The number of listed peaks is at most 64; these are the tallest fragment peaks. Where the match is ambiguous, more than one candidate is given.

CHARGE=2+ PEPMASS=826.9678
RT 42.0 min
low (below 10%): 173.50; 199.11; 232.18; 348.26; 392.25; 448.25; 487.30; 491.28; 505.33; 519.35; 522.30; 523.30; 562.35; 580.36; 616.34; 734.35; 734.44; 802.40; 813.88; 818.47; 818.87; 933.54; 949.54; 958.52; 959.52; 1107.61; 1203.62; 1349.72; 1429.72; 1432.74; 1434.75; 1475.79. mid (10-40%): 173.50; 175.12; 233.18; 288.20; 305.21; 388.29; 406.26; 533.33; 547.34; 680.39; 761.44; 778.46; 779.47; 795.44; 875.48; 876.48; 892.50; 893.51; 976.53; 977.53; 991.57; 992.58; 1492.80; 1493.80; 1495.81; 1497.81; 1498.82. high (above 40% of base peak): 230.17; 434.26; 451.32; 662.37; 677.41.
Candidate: [TMTpro]-ELDVNTPEK[TMTpro] (secure, 99%)
Molecular formula: C60[13C]14H123N13[15N]4O24
Intensity explained: 55%
Cleavages seen: 8 of 8
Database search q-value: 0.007
Species: Rattus norvegicus
Residues the ladder does not order: none
Matched peaks:
- y1, 451.32
- y2, 580.36
- y3, 677.41
- y4, 778.46
- y5, 892.50
- y6, 991.57
- b1, 434.26
- b2, 547.34
- b3, 662.37
- b4, 761.44
- b5, 875.48
- b6, 976.53
- y2-H2O, 562.35
- b6-H2O, 958.52
- a1, 406.26
- a2, 519.35
- internal TP, 199.11
- whole tag, 305.21
- b5 iso1, 876.48
- y5 iso1, 893.51
- y6 iso1, 992.58

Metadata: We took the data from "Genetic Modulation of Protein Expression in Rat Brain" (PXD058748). The specimen is from Rattus norvegicus. Digestion of the proteins employed trypsin. Instrument and fragmentation method: Orbitrap Fusion, HCD.